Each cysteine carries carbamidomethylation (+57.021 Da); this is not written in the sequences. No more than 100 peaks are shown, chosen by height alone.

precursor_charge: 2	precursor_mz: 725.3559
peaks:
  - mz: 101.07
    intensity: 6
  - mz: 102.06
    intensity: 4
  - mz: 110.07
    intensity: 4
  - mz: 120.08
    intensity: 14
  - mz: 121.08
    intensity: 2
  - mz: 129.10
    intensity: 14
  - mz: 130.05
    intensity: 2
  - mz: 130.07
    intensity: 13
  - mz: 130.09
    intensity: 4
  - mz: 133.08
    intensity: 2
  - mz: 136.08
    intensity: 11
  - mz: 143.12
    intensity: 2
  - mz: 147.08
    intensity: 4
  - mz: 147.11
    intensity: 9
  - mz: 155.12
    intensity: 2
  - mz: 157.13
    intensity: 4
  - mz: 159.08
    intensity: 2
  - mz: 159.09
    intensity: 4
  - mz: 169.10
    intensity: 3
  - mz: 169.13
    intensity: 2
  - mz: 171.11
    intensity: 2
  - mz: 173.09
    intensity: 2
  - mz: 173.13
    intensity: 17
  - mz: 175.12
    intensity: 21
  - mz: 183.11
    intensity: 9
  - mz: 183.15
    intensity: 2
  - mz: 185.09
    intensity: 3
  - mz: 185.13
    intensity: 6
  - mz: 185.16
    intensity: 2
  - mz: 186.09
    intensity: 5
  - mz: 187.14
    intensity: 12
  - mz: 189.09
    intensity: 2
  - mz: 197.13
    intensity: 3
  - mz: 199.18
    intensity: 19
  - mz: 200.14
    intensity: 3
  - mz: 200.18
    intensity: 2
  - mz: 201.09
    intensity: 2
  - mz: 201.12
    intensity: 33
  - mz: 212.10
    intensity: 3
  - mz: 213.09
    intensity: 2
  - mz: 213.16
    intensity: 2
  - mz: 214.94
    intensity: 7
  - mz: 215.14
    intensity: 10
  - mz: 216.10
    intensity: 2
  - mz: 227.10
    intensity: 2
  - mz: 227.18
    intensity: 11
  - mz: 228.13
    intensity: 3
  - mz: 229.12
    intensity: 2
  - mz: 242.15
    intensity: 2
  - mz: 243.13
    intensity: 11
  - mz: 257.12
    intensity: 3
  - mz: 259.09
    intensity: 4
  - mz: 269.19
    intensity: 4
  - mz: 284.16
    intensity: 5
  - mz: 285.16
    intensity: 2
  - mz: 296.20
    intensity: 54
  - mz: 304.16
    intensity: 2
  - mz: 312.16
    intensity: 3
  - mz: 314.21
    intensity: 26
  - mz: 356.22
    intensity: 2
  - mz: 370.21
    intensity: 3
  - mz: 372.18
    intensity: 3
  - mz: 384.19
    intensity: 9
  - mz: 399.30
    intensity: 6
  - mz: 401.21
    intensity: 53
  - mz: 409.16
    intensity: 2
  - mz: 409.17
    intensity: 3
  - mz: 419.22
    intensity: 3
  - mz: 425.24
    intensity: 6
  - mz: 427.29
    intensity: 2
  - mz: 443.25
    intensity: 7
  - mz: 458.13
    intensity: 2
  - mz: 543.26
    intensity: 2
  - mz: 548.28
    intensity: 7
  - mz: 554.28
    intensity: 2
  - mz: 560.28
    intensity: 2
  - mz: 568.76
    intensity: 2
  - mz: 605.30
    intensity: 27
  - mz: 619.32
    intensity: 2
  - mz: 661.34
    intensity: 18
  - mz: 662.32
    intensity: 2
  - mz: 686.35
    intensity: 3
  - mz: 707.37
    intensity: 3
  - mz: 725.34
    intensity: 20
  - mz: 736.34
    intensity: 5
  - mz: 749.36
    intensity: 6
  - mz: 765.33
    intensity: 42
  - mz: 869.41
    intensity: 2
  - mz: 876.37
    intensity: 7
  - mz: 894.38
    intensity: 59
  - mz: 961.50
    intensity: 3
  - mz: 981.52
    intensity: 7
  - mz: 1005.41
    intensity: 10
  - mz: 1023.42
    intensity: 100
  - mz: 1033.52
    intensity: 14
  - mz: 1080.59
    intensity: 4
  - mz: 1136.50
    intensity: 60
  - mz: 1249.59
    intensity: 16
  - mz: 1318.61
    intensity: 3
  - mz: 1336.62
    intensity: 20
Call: ISLLEECGFPER
ID confidence: 99%
Other possibilities: n/a
Chemical formula: C63H100N16O21S
Precursor mass error: +0.2 ppm
Explained intensity: 70%
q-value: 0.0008
Protein match: N-alpha-acetyltransferase 15, NatA auxiliary subunit-like isoform X1 (LOC104228252, A0A1U7WKB3)
Neutral mass: 1448.697 Da
Peak assignments:
* 102.06 = imm. E
* 120.08 = imm. F
* 121.08 = imm. F iso1
* 173.13 = a2
* 175.12 = y1
* 183.11 = b2-H2O
* 199.18 = LL-CO internal
* 200.18 = LL-CO internal iso1
* 201.12 = b2
* 215.14 = LE-CO internal
* 227.10 = PE internal
* 227.18 = LL internal
* 243.13 = LE internal
* 259.09 = EE internal
* 296.20 = b3-H2O
* 304.16 = y2
* 314.21 = b3
* 356.22 = LLE internal
* 372.18 = LEE internal
* 384.19 = y3-NH3
* 399.30 = a4
* 401.21 = y3
* 427.29 = b4
* 443.25 = SLLE internal
* 548.28 = y4
* 568.76 = y9++
* 605.30 = y5
* 765.33 = y6
* 876.37 = y7-H2O
* 894.38 = y7
* 1005.41 = y8-H2O
* 1023.42 = y8
* 1136.50 = y9
* 1249.59 = y10
* 1318.61 = y11-H2O
* 1336.62 = y11

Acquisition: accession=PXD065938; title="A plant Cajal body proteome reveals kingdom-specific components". Organism: Nicotiana benthamiana. Formaldehyde-fixed leaves; FANS then FAPS of CoilinA-GFP particles, ultracentrifugation; or TurboID biotin labelling with streptavidin enrichment. SDS-PAGE in-gel digestion, C18 StageTips; nanoLC-MS/MS on Exploris 480 (top20 HCD) or Q Exactive HF (top7). Experimental condition: material: leaf; extract: streptavidin-enriched biotinylated proteins; treatment: biotin labelling; method: Q Exactive HF, top7; pooled peak list. Digested with trypsin. Processing: isotope clusters collapsed and converted to charge 1; other peaks left as measured.